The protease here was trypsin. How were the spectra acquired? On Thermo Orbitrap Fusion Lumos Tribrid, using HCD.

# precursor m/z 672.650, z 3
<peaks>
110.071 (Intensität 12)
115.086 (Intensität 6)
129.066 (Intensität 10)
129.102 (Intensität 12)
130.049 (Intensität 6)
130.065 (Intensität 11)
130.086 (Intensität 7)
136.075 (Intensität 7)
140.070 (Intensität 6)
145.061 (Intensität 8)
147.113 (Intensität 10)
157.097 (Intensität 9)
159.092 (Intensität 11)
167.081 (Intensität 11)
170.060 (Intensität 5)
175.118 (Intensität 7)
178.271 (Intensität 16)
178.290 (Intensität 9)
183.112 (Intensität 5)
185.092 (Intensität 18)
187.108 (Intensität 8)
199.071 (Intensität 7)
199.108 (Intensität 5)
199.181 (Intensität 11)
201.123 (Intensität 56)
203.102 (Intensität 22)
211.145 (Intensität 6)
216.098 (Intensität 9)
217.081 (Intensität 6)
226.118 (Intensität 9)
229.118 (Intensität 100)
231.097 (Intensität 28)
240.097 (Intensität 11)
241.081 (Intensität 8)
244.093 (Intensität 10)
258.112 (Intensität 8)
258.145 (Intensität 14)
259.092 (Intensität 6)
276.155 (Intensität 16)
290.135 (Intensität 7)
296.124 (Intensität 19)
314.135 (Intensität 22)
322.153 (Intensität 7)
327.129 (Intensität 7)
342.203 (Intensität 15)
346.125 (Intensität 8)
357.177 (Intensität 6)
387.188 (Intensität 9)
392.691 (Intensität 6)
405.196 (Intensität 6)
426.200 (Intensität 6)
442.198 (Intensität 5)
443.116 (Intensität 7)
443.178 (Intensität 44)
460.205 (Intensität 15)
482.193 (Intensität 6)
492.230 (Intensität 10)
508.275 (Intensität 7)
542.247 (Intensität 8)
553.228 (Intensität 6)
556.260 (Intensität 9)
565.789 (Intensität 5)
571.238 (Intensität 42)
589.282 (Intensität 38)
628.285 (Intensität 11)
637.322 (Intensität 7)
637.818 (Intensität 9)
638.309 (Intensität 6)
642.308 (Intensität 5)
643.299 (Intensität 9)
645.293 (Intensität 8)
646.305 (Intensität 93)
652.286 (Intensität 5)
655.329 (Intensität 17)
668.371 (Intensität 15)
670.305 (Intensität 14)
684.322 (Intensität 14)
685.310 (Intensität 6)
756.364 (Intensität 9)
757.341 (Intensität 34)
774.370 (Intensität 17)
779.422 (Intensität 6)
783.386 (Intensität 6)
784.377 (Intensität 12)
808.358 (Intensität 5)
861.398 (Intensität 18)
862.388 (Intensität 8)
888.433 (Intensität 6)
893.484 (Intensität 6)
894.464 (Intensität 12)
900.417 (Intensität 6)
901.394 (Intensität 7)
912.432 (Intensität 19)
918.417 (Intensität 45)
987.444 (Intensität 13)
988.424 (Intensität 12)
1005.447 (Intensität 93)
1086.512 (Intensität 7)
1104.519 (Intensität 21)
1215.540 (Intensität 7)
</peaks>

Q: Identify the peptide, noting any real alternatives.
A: VELPSEEQVSGSQGPSEEK (confidence 0.99)

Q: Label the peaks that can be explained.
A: {"147.113": "y(1)+ +K", "276.155": "y(2)+ +E", "405.196": "y(3)+ +E", "203.102": "y(3)++", "492.230": "y(4)+ +S", "589.282": "y(5)+ +P", "646.305": "y(6)+ +G", "774.370": "y(7)+ +Q", "861.398": "y(8)+ +S", "918.417": "y(9)+ +G", "1005.447": "y(10)+ +S", "1104.519": "y(11)+ +V", "229.118": "b(2)+ +VE", "342.203": "b(3)+ +L", "655.329": "b(6)+ +PSE", "784.377": "b(7)+ +E", "912.432": "b(8)+ +Q", "129.102": "y(1)-H2O+", "130.086": "y(1)-NH3+", "258.145": "y(2)-H2O+", "387.188": "y(3)-H2O+", "757.341": "y(7)-NH3+", "901.394": "y(9)-NH3+", "987.444": "y(10)-H2O+", "988.424": "y(10)-NH3+", "1086.512": "y(11)-H2O+", "1215.540": "y(12)-NH3+", "508.275": "b(5)-H2O+", "637.322": "b(6)-H2O+", "201.123": "a(2)+", "145.061": "int(SG)", "157.097": "int(PS-CO)", "167.081": "int(PS-H2O)", "185.092": "int(PS)", "187.108": "int(VS)", "199.071": "int(SE-H2O)", "211.145": "int(LP)", "216.098": "int(SQ)", "217.081": "int(SE)", "231.097": "int(EE-CO)", "241.081": "int(EE-H2O)", "259.092": "int(EE)", "296.124": "int(PSE-H2O)", "314.135": "int(PSE)", "346.125": "int(SEE)", "357.177": "int(EQV)", "443.178": "int(PSEE)", "571.238": "int(PSEEQ)", "670.305": "int(PSEEQV)"}

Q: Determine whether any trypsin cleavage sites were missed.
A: Missed cleavages: none.

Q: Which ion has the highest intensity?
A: The m/z 229.118 peak is b(2)+, meaning the first 2 residues (VE), charge 1+.

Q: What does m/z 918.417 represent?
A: m/z 918.417, ion y(9)+, the last 9 residues (GSQGPSEEK), charge 1+.

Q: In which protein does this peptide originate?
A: A-kinase anchor protein 12 (AKAP12, Q02952), residues 377 to 395.